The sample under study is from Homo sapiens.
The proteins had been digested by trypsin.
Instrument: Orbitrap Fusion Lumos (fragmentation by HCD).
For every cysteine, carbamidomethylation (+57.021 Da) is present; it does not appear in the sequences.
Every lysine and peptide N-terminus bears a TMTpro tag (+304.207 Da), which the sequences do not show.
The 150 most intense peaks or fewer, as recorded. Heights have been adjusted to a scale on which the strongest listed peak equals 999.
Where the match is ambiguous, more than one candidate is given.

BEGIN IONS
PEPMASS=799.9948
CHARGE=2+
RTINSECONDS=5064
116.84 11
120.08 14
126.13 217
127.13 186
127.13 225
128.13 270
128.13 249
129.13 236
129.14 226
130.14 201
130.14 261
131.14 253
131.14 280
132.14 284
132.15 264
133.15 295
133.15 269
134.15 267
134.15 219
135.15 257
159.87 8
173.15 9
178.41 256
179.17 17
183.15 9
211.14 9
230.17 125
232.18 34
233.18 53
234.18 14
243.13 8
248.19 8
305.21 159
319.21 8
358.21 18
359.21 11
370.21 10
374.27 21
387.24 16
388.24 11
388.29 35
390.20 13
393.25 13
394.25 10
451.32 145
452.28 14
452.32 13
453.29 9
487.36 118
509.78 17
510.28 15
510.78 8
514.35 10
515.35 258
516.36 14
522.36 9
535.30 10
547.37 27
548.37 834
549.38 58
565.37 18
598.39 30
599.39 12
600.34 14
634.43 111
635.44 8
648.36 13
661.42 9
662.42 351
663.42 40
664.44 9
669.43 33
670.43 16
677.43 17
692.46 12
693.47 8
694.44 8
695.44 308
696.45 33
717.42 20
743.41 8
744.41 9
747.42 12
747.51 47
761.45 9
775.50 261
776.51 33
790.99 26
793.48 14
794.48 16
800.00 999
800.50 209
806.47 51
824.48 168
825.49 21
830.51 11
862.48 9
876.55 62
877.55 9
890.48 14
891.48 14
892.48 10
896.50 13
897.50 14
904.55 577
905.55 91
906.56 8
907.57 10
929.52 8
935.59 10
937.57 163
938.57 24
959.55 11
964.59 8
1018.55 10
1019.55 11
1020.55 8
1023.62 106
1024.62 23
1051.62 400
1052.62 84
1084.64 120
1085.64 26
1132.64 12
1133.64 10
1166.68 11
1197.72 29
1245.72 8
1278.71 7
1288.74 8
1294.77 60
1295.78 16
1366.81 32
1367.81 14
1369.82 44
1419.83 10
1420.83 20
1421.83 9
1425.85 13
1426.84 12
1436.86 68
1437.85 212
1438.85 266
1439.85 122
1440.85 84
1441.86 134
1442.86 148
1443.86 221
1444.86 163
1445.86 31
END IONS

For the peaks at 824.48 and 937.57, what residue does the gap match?
The residue matching the gap of 113.09 is leucine or isoleucine (L/I), residue mass 113.08.

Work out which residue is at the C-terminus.
The residue is lysine (K).

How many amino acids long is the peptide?
Residues: 8.

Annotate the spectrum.
y1 451.32, y2 548.37, y3 695.44, y4 824.48, y5 937.57, y6 1084.64, y7 1197.72, b2 515.35, b3 662.42, b4 775.50, b5 904.55, b6 1051.62, y3-H2O 677.43, y4-H2O 806.47, a1 374.27, a2 487.36, a3 634.43, a4 747.51, a5 876.55, a6 1023.62, precursor-H2O 2+ 790.99, precursor 2+ 800.00, internal LE 243.13, internal FLE 390.20, F immonium 120.08, cleaved tag 305.21, reporter ion 126.13, reporter ion 127.13, reporter ion 127.13, reporter ion 128.13, reporter ion 128.13, reporter ion 129.13, reporter ion 129.14, reporter ion 130.14, reporter ion 130.14, reporter ion 131.14, reporter ion 131.14, reporter ion 132.14, reporter ion 132.15, reporter ion 133.15, reporter ion 133.15, reporter ion 134.15, reporter ion 134.15, reporter ion 135.15, y1 isotope 452.32, b2 isotope 516.36, y2 isotope 549.38, a3 isotope 635.44, b3 isotope 663.42, y3 isotope 696.45, b4 isotope 776.51, precursor 2+ isotope 800.50, y4 isotope 825.49, a5 isotope 877.55, b5 isotope 905.55, b5 2nd isotope 906.56, y5 isotope 938.57, a6 isotope 1024.62, b6 isotope 1052.62, y6 isotope 1085.64

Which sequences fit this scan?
{"PLFLEFPK": 0.99}

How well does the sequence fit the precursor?
The mass error is +1.3 ppm, as the calculated m/z is 799.9937.

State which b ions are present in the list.
b2, b3, b4, b5 and b6.